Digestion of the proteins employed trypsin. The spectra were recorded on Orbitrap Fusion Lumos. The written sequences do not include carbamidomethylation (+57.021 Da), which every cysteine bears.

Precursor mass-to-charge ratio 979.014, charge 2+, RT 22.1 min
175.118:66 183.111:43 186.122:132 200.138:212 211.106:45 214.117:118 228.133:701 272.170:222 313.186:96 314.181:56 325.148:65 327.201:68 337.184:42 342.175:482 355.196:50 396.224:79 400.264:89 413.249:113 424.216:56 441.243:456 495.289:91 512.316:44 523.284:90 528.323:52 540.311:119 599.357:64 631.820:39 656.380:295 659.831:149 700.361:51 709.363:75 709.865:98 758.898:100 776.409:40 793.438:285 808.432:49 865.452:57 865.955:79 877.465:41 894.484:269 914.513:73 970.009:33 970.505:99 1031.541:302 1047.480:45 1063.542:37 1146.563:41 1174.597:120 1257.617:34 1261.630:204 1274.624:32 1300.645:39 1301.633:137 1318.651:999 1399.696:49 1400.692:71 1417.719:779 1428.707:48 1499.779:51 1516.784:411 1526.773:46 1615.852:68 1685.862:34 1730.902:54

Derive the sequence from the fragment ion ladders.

With m/z 979.014 and charge 2+, the precursor has a neutral mass of 1956.013 Da.

Start at 19.018 (water plus a proton) and follow the y series from the C-terminus:
y1 175.118: +156.100 = R
y2 272.170: +97.052 = P
y3 400.264: +128.094 = K
y4 528.323: +128.059 = Q
y5 599.357: +71.034 = A
y6 656.380: +57.023 = G
y7 793.438: +137.058 = H
y8 894.484: +101.046 = T
y9 1031.541: +137.057 = H
y10 1174.597: +143.056 = E(+14.02)
y11 1261.630: +87.033 = S
y12 1318.651: +57.021 = G
y13 1417.719: +99.068 = V
y14 1516.784: +99.065 = V
y15 1615.852: +99.068 = V
Difference between MH+ and the last y ion: 341.17 = a gap that this step does not resolve

b series, N-terminal residue first, counted from a proton (1.007):
b2 228.133: +227.126 = a gap that may be A + R, or L/I + N, or Q + V (this step gives no order)
b3 342.175: +114.042 = N
b4 441.243: +99.068 = V
b5 540.311: +99.068 = V
b? 1063.542: +523.231 = a gap that this step does not resolve
b? 1685.862: +622.320 = a gap that this step does not resolve
From the final b ion to the whole peptide (MH+ minus water): 253.15 = a gap that may be P + R (this step gives no order)

From these steps alone: [227.126]NVVVGSE(me)HTHGAQKPR.

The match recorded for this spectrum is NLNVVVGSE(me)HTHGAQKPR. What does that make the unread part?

Gap 227.126 -> NL (227.127)
The whole peptide comes to 1956.029 Da, against 1956.013 measured.

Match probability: 90%
Labelled peaks: y1 (175.118); int. NV-CO (186.122); a2 (200.138); b2-NH3 (211.106); int. NV (214.117); b2 (228.133); y2 (272.170); int. NVV (313.186); a3 (314.181); b3-NH3 (325.148); int. LNV (327.201); b3 (342.175); y3 (400.264); a4 (413.249); b4-NH3 (424.216); b4 (441.243); a5 (512.316); b5-NH3 (523.284); y4 (528.323); b5 (540.311); y5 (599.357); y6 (656.380); y12++ (659.831); y13-H2O++ (700.361); y13++ (709.363); y13++ 13C (709.865); y14++ (758.898); y7-NH3 (776.409); y7 (793.438); y15++ (808.432); y16++ (865.452); y16++ 13C (865.955); y8-NH3 (877.465); y8 (894.484); prec-H2O++ (970.009); prec-NH3++ (970.505); y9 (1031.541); b10 (1063.542); y10 (1174.597); y11 (1261.630); y12-H2O (1300.645); y12-NH3 (1301.633); y12 (1318.651); y13-NH3 (1400.692); y13 (1417.719); y14 (1516.784); y15 (1615.852); b16 (1685.862)